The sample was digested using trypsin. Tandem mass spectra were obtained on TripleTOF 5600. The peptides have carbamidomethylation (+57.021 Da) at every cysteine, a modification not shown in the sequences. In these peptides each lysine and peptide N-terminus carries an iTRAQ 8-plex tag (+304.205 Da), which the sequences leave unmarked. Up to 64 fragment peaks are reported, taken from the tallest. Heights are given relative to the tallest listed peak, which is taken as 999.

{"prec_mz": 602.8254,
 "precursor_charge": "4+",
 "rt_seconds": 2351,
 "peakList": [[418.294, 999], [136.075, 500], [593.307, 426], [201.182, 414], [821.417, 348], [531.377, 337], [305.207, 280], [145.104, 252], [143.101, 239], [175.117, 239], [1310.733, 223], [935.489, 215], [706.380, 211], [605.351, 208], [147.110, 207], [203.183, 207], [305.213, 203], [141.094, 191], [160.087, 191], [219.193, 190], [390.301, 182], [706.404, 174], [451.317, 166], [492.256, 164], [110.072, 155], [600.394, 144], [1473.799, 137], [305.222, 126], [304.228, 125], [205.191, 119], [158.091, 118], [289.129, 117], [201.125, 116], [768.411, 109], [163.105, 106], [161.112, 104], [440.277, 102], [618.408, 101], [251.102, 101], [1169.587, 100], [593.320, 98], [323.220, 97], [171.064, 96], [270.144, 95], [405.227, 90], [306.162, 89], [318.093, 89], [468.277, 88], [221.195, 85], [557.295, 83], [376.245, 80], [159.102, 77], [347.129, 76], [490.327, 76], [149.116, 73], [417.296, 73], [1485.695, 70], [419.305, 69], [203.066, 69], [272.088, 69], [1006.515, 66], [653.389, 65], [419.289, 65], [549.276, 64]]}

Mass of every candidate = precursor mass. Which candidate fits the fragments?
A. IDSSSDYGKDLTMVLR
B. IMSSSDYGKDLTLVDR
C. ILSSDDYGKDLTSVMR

Option C: ILSSDDYGKDLTSVMR.

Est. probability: 0.99
Ion assignments:
136.075 → imm Y
158.091 → y1-17
175.117 → y1
203.066 → internal-SD
289.129 → y2-17
305.213 → intact tag
306.162 → y2
318.093 → internal-SDD
390.301 → a1
405.227 → y3
418.294 → b1
490.327 → internal-GK
492.256 → y4
531.377 → b2
593.307 → y5
600.394 → b3-18
605.351 → internal-GKD
618.408 → b3
653.389 → internal-YGK
706.380 → y6
768.411 → internal-DYGK
821.417 → y7
935.489 → b6
1310.733 → y9
1473.799 → y10